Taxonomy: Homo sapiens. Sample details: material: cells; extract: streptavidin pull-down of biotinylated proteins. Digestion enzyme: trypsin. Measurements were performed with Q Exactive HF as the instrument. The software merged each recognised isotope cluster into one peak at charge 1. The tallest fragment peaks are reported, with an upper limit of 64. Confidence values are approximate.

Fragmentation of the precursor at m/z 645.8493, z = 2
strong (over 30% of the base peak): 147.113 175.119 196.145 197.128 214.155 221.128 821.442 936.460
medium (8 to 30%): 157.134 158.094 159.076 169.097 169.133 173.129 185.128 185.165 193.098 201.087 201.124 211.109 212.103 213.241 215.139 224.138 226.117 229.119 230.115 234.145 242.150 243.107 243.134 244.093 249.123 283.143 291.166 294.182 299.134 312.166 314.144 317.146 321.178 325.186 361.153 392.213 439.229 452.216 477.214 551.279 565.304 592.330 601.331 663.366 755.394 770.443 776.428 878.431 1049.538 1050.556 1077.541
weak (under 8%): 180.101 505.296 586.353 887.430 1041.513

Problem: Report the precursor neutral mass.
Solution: (m/z − 1.00728) × 2 = 1289.684 Da.

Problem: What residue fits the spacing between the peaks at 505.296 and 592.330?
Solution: Spacing 87.034 -> serine (S), residue mass 87.032.

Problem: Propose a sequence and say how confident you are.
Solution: QILDSAASLTGSK 0.99

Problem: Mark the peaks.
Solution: [(147.113, "y_1"), (212.103, "SAA-18 internal"), (214.155, "a_2"), (224.138, "b_2-18"), (230.115, "SAA internal"), (234.145, "y_2"), (242.150, "b_2"), (291.166, "y_3"), (317.146, "SAAS internal"), (392.213, "y_4"), (505.296, "y_5"), (592.330, "y_6"), (663.366, "y_7"), (821.442, "y_9"), (936.460, "y_10"), (1049.538, "y_11")]

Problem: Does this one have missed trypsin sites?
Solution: None present.

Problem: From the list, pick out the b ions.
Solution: b2.

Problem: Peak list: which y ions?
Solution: y1, y2, y3, y4, y5, y6, y7, y9, y10 and y11.